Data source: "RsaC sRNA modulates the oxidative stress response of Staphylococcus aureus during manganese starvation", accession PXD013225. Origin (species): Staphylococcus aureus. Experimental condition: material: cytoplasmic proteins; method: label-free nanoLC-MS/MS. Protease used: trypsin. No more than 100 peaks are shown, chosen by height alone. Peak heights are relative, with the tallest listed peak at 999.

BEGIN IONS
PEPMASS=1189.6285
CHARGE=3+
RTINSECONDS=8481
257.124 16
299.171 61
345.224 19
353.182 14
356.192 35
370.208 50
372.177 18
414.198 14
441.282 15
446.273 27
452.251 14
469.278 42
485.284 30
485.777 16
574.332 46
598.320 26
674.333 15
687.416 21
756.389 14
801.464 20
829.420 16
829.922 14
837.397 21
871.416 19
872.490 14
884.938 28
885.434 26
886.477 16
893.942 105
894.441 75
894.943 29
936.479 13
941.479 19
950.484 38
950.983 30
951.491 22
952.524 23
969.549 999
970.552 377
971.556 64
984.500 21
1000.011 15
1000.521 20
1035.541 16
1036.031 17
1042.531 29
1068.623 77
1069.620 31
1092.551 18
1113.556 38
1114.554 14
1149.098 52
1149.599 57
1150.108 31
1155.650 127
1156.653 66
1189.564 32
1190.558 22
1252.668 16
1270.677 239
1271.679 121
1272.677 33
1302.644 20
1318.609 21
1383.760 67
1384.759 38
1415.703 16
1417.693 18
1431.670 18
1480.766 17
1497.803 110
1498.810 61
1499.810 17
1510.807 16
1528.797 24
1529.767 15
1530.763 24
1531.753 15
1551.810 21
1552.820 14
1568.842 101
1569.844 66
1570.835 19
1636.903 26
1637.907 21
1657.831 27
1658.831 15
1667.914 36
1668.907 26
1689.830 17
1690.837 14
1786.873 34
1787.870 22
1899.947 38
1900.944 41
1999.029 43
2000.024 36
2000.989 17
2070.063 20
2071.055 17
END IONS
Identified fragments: 345.22 y(3) +AVR, 446.27 y(4) +T, 574.33 y(5) +Q, 687.42 y(6) +I, 801.46 y(7) +N, 872.49 y(8) +A, 969.55 y(9) +P, 1068.62 y(10) +V, 1155.65 y(11) +S, 1270.68 y(12) +D, 1383.76 y(13) +L, 1497.80 y(14) +N, 1568.84 y(15) +A, 1667.91 y(16) +V, 299.17 b(3) +LNA, 370.21 b(4) +A, 469.28 b(5) +V, 598.32 b(6) +E, 756.39 b(8) +GT, 871.42 b(9) +D, 984.50 b(10) +L, 1415.70 b(14), 1528.80 b(15) +I, 1657.83 b(16) +E, 829.42 b(16)++, 1786.87 b(17) +E, 893.94 b(17)++, 1899.95 b(18) +I, 950.48 b(18)++, 1999.03 b(19) +V, 1000.01 b(19)++, 2070.06 b(20) +A, 1035.54 b(20)++, 1092.55 b(21)++ +N, 1149.10 b(22)++ +L, 952.52 y(9)-NH3, 1252.67 y(12)-H2O, 1480.77 y(14)-NH3, 1551.81 y(15)-NH3, 353.18 b(4)-NH3, 452.25 b(5)-NH3, 884.94 b(17)-H2O++, 941.48 b(18)-H2O++, 441.28 a(5), 257.12 NAA internal, 356.19 NIQ internal, 372.18 IEE internal, 414.20 ANLD internal, 829.92 b(16)++ 13C, 885.43 b(17)-H2O++ 13C, 894.44 b(17)++ 13C, 894.94 b(17)++ 13C2, 950.98 b(18)++ 13C, 951.49 b(18)++ 13C2, 970.55 y(9) 13C, 971.56 y(9) 13C2, 1000.52 b(19)++ 13C, 1069.62 y(10) 13C, 1149.60 b(22)++ 13C, 1150.11 b(22)++ 13C2, 1156.65 y(11) 13C, 1271.68 y(12) 13C, 1272.68 y(12) 13C2, 1384.76 y(13) 13C, 1498.81 y(14) 13C, 1499.81 y(14) 13C2, 1552.82 y(15)-NH3 13C, 1569.84 y(15) 13C, 1570.84 y(15) 13C2, 1658.83 b(16) 13C, 1668.91 y(16) 13C, 1787.87 b(17) 13C, 1900.94 b(18) 13C, 2000.02 b(19) 13C, 2071.06 b(20) 13C
Peptide matches: {"LNAAVEGTDLESKSIEEIVANLDSVPANIQTAVR": "confident, 99%"}
Mods: none
Molecular formula: C152H256N42O56
Mass error: +4.5 ppm
Intensity explained: 89%
Backbone bonds with an ion: 25 of 33
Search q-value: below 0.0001
From protein: Superoxide dismutase [Mn/Fe] 1 (sodA, P0A0J1)
Location: 39-72
Measured neutral mass: 3565.864 Da
Order not shown by the fragments: L1-A3, G7-T8, E11-S14, A32-R34